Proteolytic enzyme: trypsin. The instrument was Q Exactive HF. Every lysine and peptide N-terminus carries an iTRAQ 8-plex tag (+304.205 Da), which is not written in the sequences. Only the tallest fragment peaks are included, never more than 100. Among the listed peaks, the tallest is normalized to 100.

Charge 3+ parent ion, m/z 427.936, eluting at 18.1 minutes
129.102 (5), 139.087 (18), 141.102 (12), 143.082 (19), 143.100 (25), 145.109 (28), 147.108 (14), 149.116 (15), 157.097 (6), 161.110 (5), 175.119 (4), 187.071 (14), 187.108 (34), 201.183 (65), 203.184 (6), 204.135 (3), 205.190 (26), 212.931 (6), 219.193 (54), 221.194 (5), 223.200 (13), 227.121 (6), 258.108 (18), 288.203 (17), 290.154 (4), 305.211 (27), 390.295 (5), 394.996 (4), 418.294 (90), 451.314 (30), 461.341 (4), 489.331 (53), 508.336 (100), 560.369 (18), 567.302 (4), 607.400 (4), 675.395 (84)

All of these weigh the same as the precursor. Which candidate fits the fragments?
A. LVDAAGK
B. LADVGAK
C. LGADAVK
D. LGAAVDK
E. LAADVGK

(E)
Matches among the b and y ions: 3 for A, 3 for B, 2 for C, 2 for D and 7 for E.

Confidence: firm
Fragment ions: 451.31: y1, 508.34: y2, 607.40: y3, 418.29: b1, 489.33: b2, 560.37: b3, 675.40: b4, 390.30: a1, 461.34: a2, 129.10: internal VG-CO, 143.08: internal AA, 157.10: internal VG, 187.07: internal AD, 258.11: internal AAD, 305.21: tag ion